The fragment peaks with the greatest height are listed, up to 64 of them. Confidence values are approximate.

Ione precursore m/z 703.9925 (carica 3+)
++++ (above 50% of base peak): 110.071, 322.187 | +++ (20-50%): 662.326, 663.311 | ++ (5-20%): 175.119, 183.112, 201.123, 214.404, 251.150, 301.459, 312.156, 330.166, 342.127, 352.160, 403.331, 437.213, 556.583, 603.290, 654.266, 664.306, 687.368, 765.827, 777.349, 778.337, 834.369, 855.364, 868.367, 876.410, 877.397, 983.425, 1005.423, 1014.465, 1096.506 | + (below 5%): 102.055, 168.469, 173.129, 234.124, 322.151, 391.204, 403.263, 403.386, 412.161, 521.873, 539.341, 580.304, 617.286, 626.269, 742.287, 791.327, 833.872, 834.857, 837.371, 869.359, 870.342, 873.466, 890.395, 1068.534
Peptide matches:
- LSELHC[Carbamidomethyl]DQLHVDPEN[Deamidated]FR, probability 0.99
Calculated monoisotopic mass: 2108.9586 Da; Mass error: -1.4 ppm; Bond coverage: 13 of 16; Neutral mass: 2108.956 Da; Residues whose order the peaks leave open: L1-S2, C6-D7, P13-E14
Assignments:
175.119 y1 +R
322.187 y2 +F
437.213 y3 +N[Deamidated]
663.311 y5 +PE
778.337 y6 +D
877.397 y7 +V
1014.465 y8 +H
765.827 y12++
834.369 y13++ +H
201.123 b2 +LS
330.166 b3 +E
580.304 b5 +LH
855.364 b7 +C[Carbamidomethyl]D
983.425 b8 +Q
1096.506 b9 +L
617.286 b10++ +H
837.371 b14++
183.112 b2-H2O
312.156 b3-H2O
173.129 a2
251.150 internal-LH
342.127 internal-DPE
352.160 internal-HVD
102.055 imm. E
110.071 imm. H

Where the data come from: Source species: Sus scrofa domesticus. Proteins were subjected to digestion with trypsin. Spectra from Q Exactive HF, fragmentation method HCD.